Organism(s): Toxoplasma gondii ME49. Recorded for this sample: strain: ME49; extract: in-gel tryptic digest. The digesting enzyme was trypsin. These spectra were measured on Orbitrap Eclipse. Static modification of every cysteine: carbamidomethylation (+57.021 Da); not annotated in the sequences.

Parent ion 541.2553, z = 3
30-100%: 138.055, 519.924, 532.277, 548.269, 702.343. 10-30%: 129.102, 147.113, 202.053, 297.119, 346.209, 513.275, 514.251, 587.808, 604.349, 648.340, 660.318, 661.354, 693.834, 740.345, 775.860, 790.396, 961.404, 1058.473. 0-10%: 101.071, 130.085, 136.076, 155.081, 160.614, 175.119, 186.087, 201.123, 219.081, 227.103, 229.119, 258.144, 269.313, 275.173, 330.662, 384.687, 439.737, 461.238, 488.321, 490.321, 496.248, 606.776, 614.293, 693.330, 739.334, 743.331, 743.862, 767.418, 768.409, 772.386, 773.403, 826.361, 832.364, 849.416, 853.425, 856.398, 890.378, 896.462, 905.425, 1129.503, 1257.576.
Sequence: AM(ox)NDRLDELSDAQK
Confidence: very high
Alternative assignments: none
Modifications: oxidation on M2; Formula: C64H108N20O27S; Calculated mass: 1620.7413 Da; Matched intensity: 50%; Backbone bonds with an ion: 11 of 13; Protein: Transmembrane protein (TGME49_212300, S8G5E3); Protein positions: 133-146; Stretches of unproven order: N3-D4, R5-L6
Fragment matches: 101.071 -> Imm-Q, 129.102 -> y1-H2O, 130.085 -> y1-NH3, 147.113 -> y1, 155.081 -> b2-CH4SO, 201.123 -> int. LS, 219.081 -> b2, 229.119 -> int. LD, 258.144 -> y2-NH3, 275.173 -> y2, 346.209 -> y3, 461.238 -> y4, 519.924 -> precursor-CH4SO³⁺, 548.269 -> y5, 587.808 -> y10²⁺, 661.354 -> y6, 693.834 -> y12-NH3²⁺, 702.343 -> y12²⁺, 743.862 -> y13-CH4SO²⁺, 772.386 -> y7-H2O, 775.860 -> y13²⁺, 790.396 -> y7, 832.364 -> b7, 905.425 -> y8, 961.404 -> b8